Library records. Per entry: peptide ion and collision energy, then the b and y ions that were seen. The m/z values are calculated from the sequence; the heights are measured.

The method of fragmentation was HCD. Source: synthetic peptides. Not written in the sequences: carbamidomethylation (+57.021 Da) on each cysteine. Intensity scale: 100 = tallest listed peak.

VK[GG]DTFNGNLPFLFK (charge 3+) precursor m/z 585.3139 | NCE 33
* 147.113 <13.0> y1
* 294.181 <23.0> y2
* 326.197 <16.0> y5²⁺
* 342.214 <5.0> b2
* 407.265 <17.0> y3
* 410.203 <4.0> b6²⁺
* 438.714 <4.0> b7²⁺
* 457.241 <3.0> b3
* 552.278 <4.0> b9²⁺
* 554.334 <18.0> y4
* 558.288 <12.0> b4
* 651.386 <100.0> y5
* 705.357 <22.0> b5
* 764.471 <15.0> y6
* 819.400 <4.0> b6
* 876.421 <8.0> b7
* 878.513 <8.0> y7
* 935.535 <15.0> y8
* 990.464 <13.0> b8
* 1049.578 <5.0> y9
* 1103.548 <3.0> b9

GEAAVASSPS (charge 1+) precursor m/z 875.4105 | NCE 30
* 187.071 <15.0> b2
* 203.103 <76.0> y2
* 258.108 <70.0> b3
* 290.135 <33.0> y3
* 329.146 <100.0> b4
* 428.214 <59.0> b5
* 448.204 <13.0> y5
* 499.251 <45.0> b6
* 547.272 <10.0> y6
* 586.283 <32.0> b7
* 673.315 <21.0> b8
* 770.368 <19.0> b9

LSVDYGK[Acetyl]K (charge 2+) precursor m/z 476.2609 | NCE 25
* 147.113 <4.0> y1
* 201.123 <49.0> b2
* 317.218 <2.0> y2
* 374.240 <19.0> y3
* 376.203 <14.0> y6²⁺
* 415.219 <7.0> b4
* 419.719 <2.0> y7²⁺
* 537.303 <36.0> y4
* 652.330 <79.0> y5
* 751.398 <100.0> y6
* 838.430 <87.0> y7

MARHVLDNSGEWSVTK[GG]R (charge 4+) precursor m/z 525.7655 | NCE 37
* 175.119 <28.0> y1
* 199.109 <2.0> b5³⁺
* 203.085 <2.0> b2
* 248.626 <3.0> b4²⁺
* 259.656 <3.0> y3²⁺
* 298.160 <10.0> b5²⁺
* 309.190 <3.0> y4²⁺
* 354.702 <5.0> b6²⁺
* 359.186 <12.0> b3
* 412.216 <19.0> b7²⁺
* 417.257 <15.0> y2
* 469.237 <22.0> b8²⁺
* 495.230 <4.0> b13³⁺
* 496.245 <26.0> b4
* 512.753 <18.0> b9²⁺
* 518.305 <100.0> y3
* 541.264 <23.0> b10²⁺
* 595.313 <28.0> b5
* 605.785 <26.0> b11²⁺
* 617.373 <53.0> y4
* 704.405 <73.0> y5
* 708.397 <18.0> b6
* 742.341 <4.0> b13²⁺
* 823.424 <22.0> b7
* 890.484 <14.0> y6
* 937.467 <9.0> b8
* 1024.499 <3.0> b9
* 1081.521 <8.0> b10
* 1210.563 <13.0> b11

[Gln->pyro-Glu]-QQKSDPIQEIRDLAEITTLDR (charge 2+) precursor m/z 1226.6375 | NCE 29
* 175.119 <17.0> y1
* 570.252 <2.0> b5
* 718.409 <3.0> y6
* 942.015 <100.0> y16²⁺
* 999.529 <1.0> y17²⁺
* 1031.573 <4.0> y9
* 1037.490 <1.0> b9
* 1421.702 <3.0> b12